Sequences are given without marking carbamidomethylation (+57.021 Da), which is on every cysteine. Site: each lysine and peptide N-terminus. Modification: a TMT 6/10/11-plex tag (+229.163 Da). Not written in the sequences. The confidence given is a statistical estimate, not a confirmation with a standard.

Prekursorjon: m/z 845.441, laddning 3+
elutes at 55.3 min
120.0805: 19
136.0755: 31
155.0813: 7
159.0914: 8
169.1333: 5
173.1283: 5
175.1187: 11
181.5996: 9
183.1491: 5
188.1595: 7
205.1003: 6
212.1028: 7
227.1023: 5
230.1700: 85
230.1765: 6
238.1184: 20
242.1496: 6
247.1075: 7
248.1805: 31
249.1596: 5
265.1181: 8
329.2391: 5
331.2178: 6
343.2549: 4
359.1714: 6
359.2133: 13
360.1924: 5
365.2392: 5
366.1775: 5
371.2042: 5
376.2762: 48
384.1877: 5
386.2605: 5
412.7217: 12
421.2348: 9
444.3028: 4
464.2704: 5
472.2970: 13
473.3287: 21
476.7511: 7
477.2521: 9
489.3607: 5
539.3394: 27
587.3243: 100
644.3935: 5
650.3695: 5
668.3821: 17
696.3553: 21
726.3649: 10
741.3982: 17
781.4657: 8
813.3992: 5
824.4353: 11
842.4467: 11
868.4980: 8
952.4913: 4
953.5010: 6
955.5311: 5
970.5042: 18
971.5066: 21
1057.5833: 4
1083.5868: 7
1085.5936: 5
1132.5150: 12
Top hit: EIDPGTQLYTMTSSLEYK
How sure: confident
Monoisotopic mass: 2533.3028 Da; Matched intensity: 61%; Cleavages seen: 13 of 17; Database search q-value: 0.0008; Protein match: CD166 antigen (Alcam, O35112); Location: 191-208; Taxon: Rattus norvegicus; Observed mass: 2533.301 Da
Annotation: b(3) at 587.3243, tag ion at 230.1700, y(1) at 376.2762, immonium Y at 136.0755, y(2) at 539.3394, b(7) 13C at 971.5066, b(7) at 970.5042, b(5) at 741.3982, y(3) at 668.3821, b(1) at 359.2133, b(2) at 472.2970, b(6)-H2O at 824.4353, b(6) at 842.4467, y(10)^2 at 726.3649, y(5) at 868.4980, internal-YT at 265.1181, y(4) at 781.4657, internal-YT-H2O at 247.1075, internal-PG at 155.0813, b(8) at 1083.5868, a(1) at 331.2178, internal-QL at 242.1496, y(6) at 955.5311, y(3)-H2O at 650.3695, internal-PGTQ at 384.1877, a(2) at 444.3028, b(7)-H2O at 952.4913

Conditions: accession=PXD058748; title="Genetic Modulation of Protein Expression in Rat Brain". Sample origin: Rattus norvegicus. Recorded for this sample: material: whole brain. The protease here was trypsin. MS2 spectra: HCD, acquired on Orbitrap Fusion.